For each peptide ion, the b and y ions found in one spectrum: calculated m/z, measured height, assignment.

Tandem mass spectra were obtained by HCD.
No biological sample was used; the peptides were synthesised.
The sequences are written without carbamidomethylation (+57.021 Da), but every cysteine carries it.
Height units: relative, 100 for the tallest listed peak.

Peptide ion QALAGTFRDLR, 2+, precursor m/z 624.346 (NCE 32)
* 288.20;100 y2+
* 960.49;66 b9+
* 175.12;10 y1+
* 200.10;6 b2+
* 313.19;5 b3+
* 1073.57;3 b10+
* 403.23;2 y3+
* 524.80;2 y9++
* 689.36;2 b7+
* 864.47;2 y7+
* 935.51;2 y8+
* 845.46;1 b8+
* 1048.59;1 y9+

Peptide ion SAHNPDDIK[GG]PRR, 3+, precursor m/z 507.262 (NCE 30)
* 555.80;100 y8++
* 612.83;75 y9++
* 392.25;37 y5++
* 681.36;23 y10++
* 296.14;21 b3+
* 449.76;21 y6++
* 410.18;16 b4+
* 737.28;5 b7+
* 159.08;3 b2+
* 175.12;3 y1+
* 428.27;2 y3+
* 622.26;2 b6+
* 783.49;1 y5+

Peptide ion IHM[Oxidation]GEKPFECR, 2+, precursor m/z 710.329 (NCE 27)
* 653.79;100 y10++
* 585.26;63 y9++
* 708.31;63 y5+
* 251.15;61 b2+
* 1022.47;47 y8+
* 1169.51;45 y9+
* 335.15;27 y2+
* 398.19;20 b3+
* 836.41;20 y6+
* 712.34;13 b6+
* 1085.51;12 b9+
* 584.25;10 b5+
* 175.12;7 y1+
* 464.19;6 y3+
* 965.45;6 y7+

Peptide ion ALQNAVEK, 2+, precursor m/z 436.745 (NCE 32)
* 688.36;100 y6+
* 560.30;61 y5+
* 185.13;44 b2+
* 276.16;40 y2+
* 446.26;27 y4+
* 375.22;26 y3+
* 147.11;24 y1+
* 401.23;10 y7++
* 801.45;10 y7+
* 313.19;4 b3+
* 344.68;3 y6++
* 427.23;3 b4+
* 498.27;2 b5+

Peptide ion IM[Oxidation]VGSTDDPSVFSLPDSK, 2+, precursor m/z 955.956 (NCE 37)
* 446.22;100 y4+
* 261.13;66 b2+
* 234.14;51 y2+
* 793.41;16 y7+
* 646.34;15 y6+
* 1076.56;15 y10+
* 559.31;13 y5+
* 349.17;11 y3+
* 360.20;10 b3+
* 147.11;4 y1+
* 417.22;4 b4+
* 892.48;2 y8+
* 1191.59;2 y11+
* 835.35;1 b8+
* 979.51;1 y9+
* 1551.72;1 y15+